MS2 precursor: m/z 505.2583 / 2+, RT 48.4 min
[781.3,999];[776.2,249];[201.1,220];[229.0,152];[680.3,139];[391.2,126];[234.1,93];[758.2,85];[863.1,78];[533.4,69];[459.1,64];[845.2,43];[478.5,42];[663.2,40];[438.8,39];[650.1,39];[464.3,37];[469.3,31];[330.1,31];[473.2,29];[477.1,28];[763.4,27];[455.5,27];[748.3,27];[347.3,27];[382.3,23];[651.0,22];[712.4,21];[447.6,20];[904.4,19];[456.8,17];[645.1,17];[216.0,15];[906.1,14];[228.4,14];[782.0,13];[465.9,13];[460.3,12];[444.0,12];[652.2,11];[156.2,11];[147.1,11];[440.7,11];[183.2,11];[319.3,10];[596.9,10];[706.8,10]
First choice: DITM(+15.99)WLSK
Match probability: 0.99
Not ruled out: nothing close
Modified residues: oxidation on M4
Error: +7.0 ppm
Bond coverage: 5 of 7
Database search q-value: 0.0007
Protein: Ryanodine receptor 2 (Ryr2, E9Q401)
Protein positions: 1246-1253
Organism: Mus musculus
Observed mass: 1008.502 Da
Assigned peaks: 201.1 [a2]; 229.0 [b2]; 234.1 [y2]; 347.3 [y3]; 391.2 [y6^2+]; 438.8 [y7-H2O^2+]; 459.1 [b4-H2O]; 477.1 [b4]; 533.4 [y4]; 663.2 [b5]; 680.3 [y5]; 748.3 [a6]; 758.2 [b6-H2O]; 763.4 [y6-H2O]; 776.2 [b6]; 781.3 [y6]; 845.2 [b7-H2O]

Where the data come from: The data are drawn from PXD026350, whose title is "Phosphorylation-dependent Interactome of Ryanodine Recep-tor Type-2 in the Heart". Species of origin: Mus musculus. Recorded for this sample: material: heart ventricle lysate. Digestion of the proteins employed trypsin. Recorded with CID fragmentation (instrument: LTQ Orbitrap Discovery). Low-resolution MS/MS; allow 0.5 m/z on fragment masses.